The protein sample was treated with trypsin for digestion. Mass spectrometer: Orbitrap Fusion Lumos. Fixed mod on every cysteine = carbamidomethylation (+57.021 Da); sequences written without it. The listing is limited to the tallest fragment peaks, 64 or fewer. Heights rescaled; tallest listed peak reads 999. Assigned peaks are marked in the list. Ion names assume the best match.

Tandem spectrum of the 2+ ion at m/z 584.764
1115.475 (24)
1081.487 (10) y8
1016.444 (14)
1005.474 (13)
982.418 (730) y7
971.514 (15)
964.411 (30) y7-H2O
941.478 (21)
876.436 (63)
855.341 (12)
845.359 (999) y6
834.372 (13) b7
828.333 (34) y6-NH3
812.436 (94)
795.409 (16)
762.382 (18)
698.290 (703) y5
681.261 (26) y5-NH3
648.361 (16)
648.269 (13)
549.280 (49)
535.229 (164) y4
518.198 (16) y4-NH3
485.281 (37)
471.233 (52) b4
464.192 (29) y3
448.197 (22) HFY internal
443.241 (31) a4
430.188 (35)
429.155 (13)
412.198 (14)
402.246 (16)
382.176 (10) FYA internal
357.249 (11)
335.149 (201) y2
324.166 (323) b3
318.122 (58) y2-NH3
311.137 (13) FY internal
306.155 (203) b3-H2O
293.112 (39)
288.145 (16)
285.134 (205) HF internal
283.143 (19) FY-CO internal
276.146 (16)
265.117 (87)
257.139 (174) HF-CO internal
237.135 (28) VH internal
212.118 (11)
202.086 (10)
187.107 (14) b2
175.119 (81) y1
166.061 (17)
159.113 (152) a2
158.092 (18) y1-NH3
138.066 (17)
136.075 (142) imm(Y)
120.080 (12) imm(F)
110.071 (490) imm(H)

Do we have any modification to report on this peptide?
Negative.

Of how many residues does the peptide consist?
Length: 9 residues.

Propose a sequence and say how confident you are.
SVHFYAECR
Est. probability: 99%
Close rivals: none close

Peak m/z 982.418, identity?
The peak at m/z 982.418 is the ion y7, which here means the last 7 residues (HFYAECR), charge 1+.

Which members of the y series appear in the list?
y1, y2, y3, y4, y5, y6, y7 and y8.